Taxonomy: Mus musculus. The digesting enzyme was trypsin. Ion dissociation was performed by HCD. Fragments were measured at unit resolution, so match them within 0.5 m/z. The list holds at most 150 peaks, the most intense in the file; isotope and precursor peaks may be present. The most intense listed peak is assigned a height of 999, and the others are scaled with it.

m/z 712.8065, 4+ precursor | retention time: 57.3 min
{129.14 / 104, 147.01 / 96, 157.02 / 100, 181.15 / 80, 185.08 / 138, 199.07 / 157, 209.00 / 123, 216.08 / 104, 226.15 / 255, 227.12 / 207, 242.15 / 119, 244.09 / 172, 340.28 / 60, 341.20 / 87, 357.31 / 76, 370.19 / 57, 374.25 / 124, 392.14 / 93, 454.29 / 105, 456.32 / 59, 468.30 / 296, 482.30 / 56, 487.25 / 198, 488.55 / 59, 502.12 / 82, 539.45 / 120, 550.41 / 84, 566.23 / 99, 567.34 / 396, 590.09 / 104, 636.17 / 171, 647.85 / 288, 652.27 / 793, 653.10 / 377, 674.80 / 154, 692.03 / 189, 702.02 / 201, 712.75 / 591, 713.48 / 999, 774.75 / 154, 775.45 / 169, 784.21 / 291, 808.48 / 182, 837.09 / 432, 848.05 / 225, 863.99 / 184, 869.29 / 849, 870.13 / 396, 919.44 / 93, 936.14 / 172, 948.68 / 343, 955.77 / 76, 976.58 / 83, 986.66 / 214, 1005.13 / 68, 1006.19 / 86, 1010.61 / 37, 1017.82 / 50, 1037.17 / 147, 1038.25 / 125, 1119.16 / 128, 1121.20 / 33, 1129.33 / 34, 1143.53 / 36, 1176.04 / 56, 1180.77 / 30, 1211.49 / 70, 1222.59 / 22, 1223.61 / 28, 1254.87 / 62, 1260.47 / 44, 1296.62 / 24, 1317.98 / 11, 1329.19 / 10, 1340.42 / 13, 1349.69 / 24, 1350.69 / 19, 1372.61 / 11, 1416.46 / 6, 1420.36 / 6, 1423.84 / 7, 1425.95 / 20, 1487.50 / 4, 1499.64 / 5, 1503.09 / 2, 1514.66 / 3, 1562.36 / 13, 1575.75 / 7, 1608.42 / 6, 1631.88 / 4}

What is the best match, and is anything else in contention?
#1 ENPSANYTTMMKEEMDHSVSPFM(ox)R, 99%

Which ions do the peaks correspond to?
y4 566.23
y8 976.58
y10 +MD 1222.59
y15^2 936.14
y16^2 +T 986.66
y17^2 +T 1037.17
y17^3 692.03
y19^3 +NY 784.21
y20^2 +A 1211.49
y21^3 +S 837.09
y22^3 +P 869.29
b2 +EN 244.09
b3 +P 341.20
y1-H2O 157.02
b2-H2O 226.15
b5-NH3 482.30
b11-NH3 1223.61
a2 216.08

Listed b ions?
b2 and b3.